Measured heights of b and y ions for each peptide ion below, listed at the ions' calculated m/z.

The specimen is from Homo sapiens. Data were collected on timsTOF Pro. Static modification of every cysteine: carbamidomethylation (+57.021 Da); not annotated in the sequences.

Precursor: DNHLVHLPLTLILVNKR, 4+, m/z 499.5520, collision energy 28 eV
358.677[36.5] (b6++), 367.136[22.0] (b3+), 371.750[37.4] (y6++), 415.219[29.0] (b7++),
417.257[37.8] (y3+), 463.746[25.7] (b8++), 478.816[36.5] (y8++), 480.220[68.7] (b4+),
516.325[100.0] (y4+), 520.288[43.5] (b9++), 535.358[40.6] (y9++), 570.812[31.8] (b10++),
579.289[72.9] (b5+), 583.885[46.3] (y10++), 627.354[23.4] (b11++), 629.409[72.0] (y5+),
683.896[25.2] (b12++), 716.347[24.8] (b6+), 742.493[89.7] (y6+), 758.490[12.6] (y13++),
829.432[38.8] (b7+), 855.577[22.4] (y7+), 956.625[21.0] (y8+), 1039.568[13.1] (b9+),
1069.709[21.5] (y9+)

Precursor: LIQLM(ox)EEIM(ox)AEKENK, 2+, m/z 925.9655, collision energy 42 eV
227.175[82.1] (b2+), 261.156[63.4] (y2+), 355.234[100.0] (b3+), 390.198[63.4] (y3+),
468.318[66.7] (b4+), 518.293[56.9] (y4+), 615.353[9.8] (b5+), 647.336[45.5] (y5+),
718.373[55.3] (y6+), 744.396[44.7] (b6+), 873.439[49.6] (b7+), 978.492[35.8] (y8+),
986.523[33.3] (b8+), 1107.535[8.1] (y9+), 1204.595[54.5] (b10+), 1236.578[22.8] (y10+),
1383.613[29.3] (y11+), 1461.733[39.0] (b12+), 1496.697[40.6] (y12+)

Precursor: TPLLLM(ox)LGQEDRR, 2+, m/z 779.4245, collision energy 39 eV
312.192[83.9] (b3+), 331.220[100.0] (y2+), 425.276[27.6] (b4+), 446.247[97.7] (y3+),
538.360[24.1] (b5+), 685.395[93.1] (b6+), 703.348[68.9] (y5+), 760.370[65.5] (y6+),
855.501[52.9] (b8+), 873.454[57.5] (y7+)

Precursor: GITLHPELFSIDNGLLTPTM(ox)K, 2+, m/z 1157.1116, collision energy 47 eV
385.245[64.7] (b4+), 492.249[65.7] (y4+), 522.303[30.5] (b5+), 593.296[10.5] (y5+),
748.399[64.7] (b7+), 861.483[58.1] (b8+), 1008.551[55.2] (b9+), 1095.583[13.3] (b10+),
1105.556[100.0] (y10+), 1208.667[10.5] (b11+), 1437.737[54.3] (b13+)

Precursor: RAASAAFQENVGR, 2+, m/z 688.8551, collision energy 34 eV
232.140[100.0] (y2+), 445.252[81.5] (y4+), 528.289[63.0] (b6+), 574.294[93.5] (y5+),
675.357[77.2] (b7+), 702.353[59.8] (y6+), 849.421[10.9] (y7+), 920.458[47.8] (y8+),
991.496[40.2] (y9+), 1149.565[50.0] (y11+), 1202.591[31.5] (b12+), 1220.602[23.9] (y12+)

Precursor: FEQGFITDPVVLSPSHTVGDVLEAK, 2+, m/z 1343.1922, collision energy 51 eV
218.150[70.5] (y2+), 405.177[96.7] (b3+), 460.277[100.0] (y4+), 462.198[91.8] (b4+),
559.345[78.7] (y5+), 609.267[65.6] (b5+), 722.351[54.1] (b6+), 731.393[19.7] (y7+),
931.509[82.0] (y9+), 938.425[37.7] (b8+), 1233.615[55.8] (b11+), 1339.685[67.2] (y13+)

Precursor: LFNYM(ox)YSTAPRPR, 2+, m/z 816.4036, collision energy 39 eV
272.172[78.3] (y2+), 375.203[100.0] (b3+), 525.326[41.0] (y4+), 538.266[56.6] (b4+),
596.363[90.4] (y5+), 697.410[27.7] (y6+), 784.442[12.0] (y7+), 848.365[32.5] (b6+),
947.506[12.0] (y8+)

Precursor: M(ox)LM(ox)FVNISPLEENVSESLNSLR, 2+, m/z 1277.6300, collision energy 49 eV
288.203[88.1] (y2+), 408.162[67.9] (b3+), 489.278[34.5] (y4+), 555.231[39.3] (b4+),
654.299[64.3] (b5+), 689.394[48.8] (y6+), 768.342[51.2] (b6+), 818.437[71.4] (y7+),
881.426[61.9] (b7+), 905.469[100.0] (y8+), 968.458[11.9] (b8+), 1178.595[16.7] (b10+),
1247.623[46.4] (y11+)

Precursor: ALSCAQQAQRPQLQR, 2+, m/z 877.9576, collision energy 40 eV
272.160[100.0] (b3+), 416.262[94.9] (y3+), 631.287[72.2] (b6+), 641.373[41.8] (y5+),
797.474[13.9] (y6+), 830.383[79.7] (b8+)

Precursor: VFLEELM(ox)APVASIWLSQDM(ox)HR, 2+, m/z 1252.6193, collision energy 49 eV
312.178[100.0] (y2+), 459.213[75.5] (y3+), 489.271[11.2] (b4+), 574.240[25.5] (y4+),
618.313[55.1] (b5+), 702.299[80.6] (y5+), 731.397[65.3] (b6+), 789.331[11.2] (y6+),
902.415[21.4] (y7+), 949.470[40.8] (b8+), 1088.494[41.8] (y8+), 1201.578[60.2] (y9+),
1288.610[36.7] (y10+), 1359.647[50.0] (y11+), 1555.769[24.5] (y13+)